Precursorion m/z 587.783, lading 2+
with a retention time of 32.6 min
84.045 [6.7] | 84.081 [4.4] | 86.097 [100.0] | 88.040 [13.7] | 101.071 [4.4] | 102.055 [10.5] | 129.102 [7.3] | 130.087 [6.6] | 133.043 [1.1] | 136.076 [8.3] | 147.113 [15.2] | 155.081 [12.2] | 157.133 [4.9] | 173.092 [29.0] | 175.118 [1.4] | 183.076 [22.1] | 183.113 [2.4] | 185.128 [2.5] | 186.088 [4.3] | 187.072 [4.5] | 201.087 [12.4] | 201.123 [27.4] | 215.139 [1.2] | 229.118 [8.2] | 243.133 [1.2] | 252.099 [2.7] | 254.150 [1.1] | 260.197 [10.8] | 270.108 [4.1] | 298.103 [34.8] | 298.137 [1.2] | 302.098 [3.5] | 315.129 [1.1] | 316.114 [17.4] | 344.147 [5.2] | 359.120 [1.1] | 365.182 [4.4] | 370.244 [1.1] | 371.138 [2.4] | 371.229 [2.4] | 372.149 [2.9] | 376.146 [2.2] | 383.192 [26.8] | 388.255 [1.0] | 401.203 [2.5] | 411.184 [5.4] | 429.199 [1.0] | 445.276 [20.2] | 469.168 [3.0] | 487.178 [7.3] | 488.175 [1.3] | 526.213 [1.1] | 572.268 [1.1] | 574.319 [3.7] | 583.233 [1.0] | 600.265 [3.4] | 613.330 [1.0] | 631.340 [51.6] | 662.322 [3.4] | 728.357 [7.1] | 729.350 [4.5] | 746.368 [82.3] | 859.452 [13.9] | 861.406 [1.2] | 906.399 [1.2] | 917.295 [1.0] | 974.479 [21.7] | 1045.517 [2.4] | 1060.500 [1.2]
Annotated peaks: imm E-H2O 84.045 | imm K-NH3 84.081 | imm L/I 86.097 | imm D 88.040 | imm Q 101.071 | a1 102.055 | y1-H2O 129.102 | y1-NH3 130.087 | y1 147.113 | a2 173.092 | b2-H2O 183.076 | int(GQ) 186.088 | int(AD) 187.072 | b2 201.087 | int(DI-CO) 201.123 | int(DI) 229.118 | y2 260.197 | b3-H2O 298.103 | int(DGE) 302.098 | int(EGQ) 315.129 | b3 316.114 | int(DID) 344.147 | int(DGEG) 359.120 | y3-H2O 370.244 | y3-NH3 371.229 | int(GEGQ) 372.149 | y3 388.255 | a4 401.203 | b4-H2O 411.184 | b4 429.199 | y4 445.276 | b5-H2O 526.213 | y5 574.319 | b6-H2O 583.233 | y6-H2O 613.330 | y6 631.340 | y7-H2O 728.357 | y7 746.368 | y8 859.452 | y9 974.479 | y10 1045.517
Interpretation: EADIDGEGQIK
Est. probability: 99%
Molecular formula: C48H79N13O21 | Species: Giardia intestinalis | Precursor neutral mass: 1173.551 Da

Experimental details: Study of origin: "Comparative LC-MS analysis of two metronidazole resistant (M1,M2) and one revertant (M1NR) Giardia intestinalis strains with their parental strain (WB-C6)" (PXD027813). The biological material was derived from Giardia lamblia ATCC 50803. Digested with trypsin. For these measurements the instrument was Q Exactive Plus and fragmentation was done by HCD.